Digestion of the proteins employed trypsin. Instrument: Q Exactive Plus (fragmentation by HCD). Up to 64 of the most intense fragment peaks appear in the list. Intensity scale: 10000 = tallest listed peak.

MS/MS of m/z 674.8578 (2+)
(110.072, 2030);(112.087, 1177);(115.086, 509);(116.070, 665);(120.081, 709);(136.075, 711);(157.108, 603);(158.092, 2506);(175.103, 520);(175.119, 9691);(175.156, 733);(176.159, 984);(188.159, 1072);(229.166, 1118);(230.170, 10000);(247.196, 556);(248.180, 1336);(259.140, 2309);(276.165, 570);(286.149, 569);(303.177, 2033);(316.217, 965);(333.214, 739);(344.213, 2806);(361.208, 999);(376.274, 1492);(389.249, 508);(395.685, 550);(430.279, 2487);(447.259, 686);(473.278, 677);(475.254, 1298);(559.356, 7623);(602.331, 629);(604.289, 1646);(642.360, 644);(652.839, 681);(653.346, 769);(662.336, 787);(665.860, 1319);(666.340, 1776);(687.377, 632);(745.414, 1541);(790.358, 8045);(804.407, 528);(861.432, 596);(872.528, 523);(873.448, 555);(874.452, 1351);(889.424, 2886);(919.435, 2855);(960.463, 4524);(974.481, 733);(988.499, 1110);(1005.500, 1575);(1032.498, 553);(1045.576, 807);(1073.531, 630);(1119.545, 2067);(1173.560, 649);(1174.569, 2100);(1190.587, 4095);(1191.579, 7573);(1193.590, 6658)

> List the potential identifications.
(tmt)-NMEADVAITR
How sure: very strong

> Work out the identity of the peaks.
tag ion = 230.170 | y1 = 175.119 | b5 = 790.358 | y5 = 559.356 | b7 = 960.463 | b6 = 889.424 | b1 = 344.213 | y1-NH3 = 158.092 | y2-NH3 = 259.140 | precursor-NH3++ = 666.340 | b3 = 604.289 | y9 = 1005.500 | y7 = 745.414 | y8 = 874.452 | precursor-H2O++ = 665.860 | b2 = 475.254 | imm. R-NH3 = 112.087 | a1 = 316.217 | a2 = 447.259 | b8 = 1073.531 | y1-H2O = 157.108 | a6 = 861.432 | y2 = 276.165 | y3 = 389.249